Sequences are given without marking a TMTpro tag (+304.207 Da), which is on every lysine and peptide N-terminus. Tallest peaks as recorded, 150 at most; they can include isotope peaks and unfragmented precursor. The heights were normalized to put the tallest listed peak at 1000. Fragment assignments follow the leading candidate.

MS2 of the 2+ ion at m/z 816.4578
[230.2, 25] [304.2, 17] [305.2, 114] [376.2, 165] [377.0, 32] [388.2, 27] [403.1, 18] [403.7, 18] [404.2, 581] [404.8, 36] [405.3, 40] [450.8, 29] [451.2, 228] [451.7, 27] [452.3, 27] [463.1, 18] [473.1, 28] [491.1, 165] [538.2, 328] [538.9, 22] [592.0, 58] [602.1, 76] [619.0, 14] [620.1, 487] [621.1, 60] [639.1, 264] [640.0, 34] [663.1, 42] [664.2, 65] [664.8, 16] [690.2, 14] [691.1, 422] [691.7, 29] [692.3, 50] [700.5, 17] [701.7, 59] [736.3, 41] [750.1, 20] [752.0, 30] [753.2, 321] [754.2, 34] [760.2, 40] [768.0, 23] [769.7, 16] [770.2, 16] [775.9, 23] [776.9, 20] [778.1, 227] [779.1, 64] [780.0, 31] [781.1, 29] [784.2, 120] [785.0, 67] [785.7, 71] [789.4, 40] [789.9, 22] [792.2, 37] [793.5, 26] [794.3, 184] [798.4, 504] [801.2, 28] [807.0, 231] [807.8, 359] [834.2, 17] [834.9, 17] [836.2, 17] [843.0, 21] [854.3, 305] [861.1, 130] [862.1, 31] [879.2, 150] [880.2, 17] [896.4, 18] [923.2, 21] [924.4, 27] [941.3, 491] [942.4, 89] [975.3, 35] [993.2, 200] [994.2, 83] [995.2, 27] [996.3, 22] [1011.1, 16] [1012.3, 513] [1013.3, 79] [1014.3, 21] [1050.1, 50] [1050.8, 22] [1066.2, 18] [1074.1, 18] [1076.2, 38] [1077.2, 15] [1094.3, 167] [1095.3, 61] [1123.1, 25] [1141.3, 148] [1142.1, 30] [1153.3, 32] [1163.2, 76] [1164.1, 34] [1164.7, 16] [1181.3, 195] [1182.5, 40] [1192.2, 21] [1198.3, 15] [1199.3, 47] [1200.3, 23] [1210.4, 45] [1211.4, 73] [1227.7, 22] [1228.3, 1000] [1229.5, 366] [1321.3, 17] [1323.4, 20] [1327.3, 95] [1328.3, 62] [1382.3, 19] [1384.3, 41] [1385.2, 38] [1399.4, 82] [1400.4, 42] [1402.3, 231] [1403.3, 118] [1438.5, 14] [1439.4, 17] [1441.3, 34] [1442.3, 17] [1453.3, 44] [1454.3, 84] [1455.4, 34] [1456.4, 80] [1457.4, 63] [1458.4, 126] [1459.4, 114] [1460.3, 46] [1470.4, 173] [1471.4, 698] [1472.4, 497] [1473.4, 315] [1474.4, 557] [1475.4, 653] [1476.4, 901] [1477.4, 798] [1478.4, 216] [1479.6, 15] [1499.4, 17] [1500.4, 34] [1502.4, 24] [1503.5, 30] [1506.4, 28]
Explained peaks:
1228.3	y_9
404.2	b_1
1012.3	y_7
941.3	y_6
620.1	b_3
691.1	b_4
1229.5	y_9 isotope
538.2	y_2
753.2	y_4
854.3	y_5
639.1	y_3
807.0	parent-H2O^2
451.2	y_1
778.1	b_5
993.2	b_7
1181.3	b_9
1094.3	b_8
491.1	b_2
376.2	a_1
879.2	b_6
1141.3	y_8
861.1	b_6-H2O
942.4	y_6 isotope
994.2	b_7 isotope
1013.3	y_7 isotope
602.1	b_3-H2O
1211.4	y_9-NH3
779.1	b_5 isotope
1095.3	b_8 isotope
592.0	a_3
1210.4	y_9-H2O
663.1	a_4
1182.5	b_9 isotope
760.2	b_5-H2O
1076.2	b_8-H2O
975.3	b_7-H2O
754.2	y_4 isotope
640.0	y_3 isotope
862.1	b_6-H2O isotope
1142.1	y_8 isotope
473.1	b_2-H2O
923.2	y_6-H2O
880.2	b_6 isotope
Best candidate: VSEASTNTSK 99%
Modified residues: only the fixed ones
Formula: C56[13C]14H120N14[15N]4O25
Precursor error: -0.8 ppm
Matched intensity: 46%
Measured neutral mass: 1630.901 Da
Order not shown by the fragments: none

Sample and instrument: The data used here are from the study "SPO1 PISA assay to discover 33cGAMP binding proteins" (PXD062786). Origin (species): Bacillus phage SPO1. The study asks which proteins in Bacillus phage SPO1-infected cell lysate bind the bacterial immune signal 3′3′-cGAMP, as part of discovering the anti-CBASS protein Acb4. Lysates were incubated with buffer, 3′3′-cGAMP or 3′3′-cGG, heated across a temperature gradient, and the soluble proteins were compared by TMT-multiplexed proteome integral solubility alteration (PISA) proteomics. The sample: material: phage-infected cell lysate; extract: soluble protein after heat treatment (PISA); multiplexed conditions: buffer control, 3′3′-cGAMP 200 µM, 3′3′-cGG 200 µM; heat gradient 48–58 °C. Digestion was done with trypsin. Measured on Orbitrap Eclipse (CID). Fragments were measured at unit resolution, so match them within 0.5 m/z.